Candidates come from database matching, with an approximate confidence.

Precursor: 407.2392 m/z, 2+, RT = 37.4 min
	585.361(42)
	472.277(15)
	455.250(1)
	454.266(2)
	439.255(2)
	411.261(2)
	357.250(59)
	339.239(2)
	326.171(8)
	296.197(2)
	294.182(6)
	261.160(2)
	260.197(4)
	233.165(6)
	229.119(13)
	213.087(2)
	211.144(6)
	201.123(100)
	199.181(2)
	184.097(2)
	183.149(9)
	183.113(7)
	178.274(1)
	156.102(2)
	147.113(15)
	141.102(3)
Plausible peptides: {"DLLDPIK": "99%"}
Modified residues: none
Formula: C37H64N8O12
Theoretical neutral mass: 812.4644 Da
Error: -0.6 ppm
Explained intensity: 89%
Backbone bonds with an ion: 5 of 6
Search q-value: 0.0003
Neutral mass: 812.464 Da
Peak assignments:
201.12: a2
357.25: y3
585.36: y5
472.28: y4
147.11: y1
229.12: b2
183.15: internal PI-CO
326.17: internal LDP
211.14: internal PI
260.20: y2
439.26: internal LLDP
454.27: y4-H2O
339.24: y3-H2O
213.09: internal DP
455.25: y4-NH3

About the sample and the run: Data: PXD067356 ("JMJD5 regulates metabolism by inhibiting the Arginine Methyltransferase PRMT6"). Species in the dataset: Homo sapiens and Mus musculus. Experimental condition: genotype: JMJD5 catalytically dead mutant. Protein cleavage by trypsin. Measured on Orbitrap Fusion Lumos (HCD).